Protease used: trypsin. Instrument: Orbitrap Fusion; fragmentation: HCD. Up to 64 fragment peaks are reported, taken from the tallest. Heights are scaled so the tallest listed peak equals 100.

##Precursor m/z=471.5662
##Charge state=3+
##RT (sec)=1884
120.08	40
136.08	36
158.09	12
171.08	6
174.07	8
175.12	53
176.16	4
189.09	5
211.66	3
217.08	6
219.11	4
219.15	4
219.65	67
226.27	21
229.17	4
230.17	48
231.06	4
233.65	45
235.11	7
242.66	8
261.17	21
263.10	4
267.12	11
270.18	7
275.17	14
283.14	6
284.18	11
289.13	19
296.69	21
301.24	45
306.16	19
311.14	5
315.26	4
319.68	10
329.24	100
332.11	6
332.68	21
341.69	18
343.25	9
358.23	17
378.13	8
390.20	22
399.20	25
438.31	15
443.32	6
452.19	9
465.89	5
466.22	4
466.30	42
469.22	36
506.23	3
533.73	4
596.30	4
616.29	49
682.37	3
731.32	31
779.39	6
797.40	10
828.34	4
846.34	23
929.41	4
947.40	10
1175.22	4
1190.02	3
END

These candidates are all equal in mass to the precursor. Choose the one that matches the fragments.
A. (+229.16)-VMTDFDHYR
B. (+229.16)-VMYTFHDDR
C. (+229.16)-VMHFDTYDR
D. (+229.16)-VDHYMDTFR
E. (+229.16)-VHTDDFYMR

Selected: E, (+229.16)-VHTDDFYMR. Matching b and y ions: 2 for A, 2 for B, 2 for C, 2 for D and 15 for E.

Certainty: high, 99%
Matched peaks:
Imm-F: 120.08
Imm-Y: 136.08
y1-NH3: 158.09
y1: 175.12
TD-CO internal: 189.09
TD internal: 217.08
intact tag: 230.17
DD internal: 231.06
b2++: 233.65
DF-CO internal: 235.11
DF internal: 263.10
b3-H2O++: 275.17
FY-CO internal: 283.14
b3++: 284.18
y2-NH3: 289.13
a1: 301.24
y2: 306.16
FY internal: 311.14
b1: 329.24
TDD internal: 332.11
b4-H2O++: 332.68
b4++: 341.69
DDF internal: 378.13
b5-H2O++: 390.20
b5++: 399.20
a2: 438.31
y3-NH3: 452.19
precursor-NH3+++: 465.89
b2: 466.30
y3: 469.22
y8-H2O++: 533.73
y4: 616.29
b4: 682.37
y5: 731.32
b5-H2O: 779.39
b5: 797.40
y6: 846.34
y7: 947.40